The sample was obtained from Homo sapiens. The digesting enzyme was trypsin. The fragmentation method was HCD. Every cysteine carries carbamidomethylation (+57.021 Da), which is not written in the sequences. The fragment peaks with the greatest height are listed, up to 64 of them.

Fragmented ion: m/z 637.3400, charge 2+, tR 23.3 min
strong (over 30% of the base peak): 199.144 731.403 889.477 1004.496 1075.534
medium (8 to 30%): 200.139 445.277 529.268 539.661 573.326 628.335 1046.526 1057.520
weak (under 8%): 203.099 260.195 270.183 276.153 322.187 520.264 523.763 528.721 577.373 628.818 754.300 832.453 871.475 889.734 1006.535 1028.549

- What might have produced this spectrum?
  - VVAN[+0.9840]GTGTQGQLK (almost certain)

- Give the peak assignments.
  260.20: y2, 445.28: y4, 573.33: y5, 731.40: y7, 832.45: y8, 889.48: y9, 1004.50: y10, 1075.53: y11, 199.14: b2, 270.18: b3, 871.48: y9-H2O, 1057.52: y11-H2O, 529.27: y11-H2O++, 628.34: parent-H2O++, 628.82: parent-NH3++

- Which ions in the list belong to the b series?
  b2 and b3.

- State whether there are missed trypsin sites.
  There are none.

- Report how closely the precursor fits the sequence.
  Calc. m/z 637.3410, error -1.5 ppm.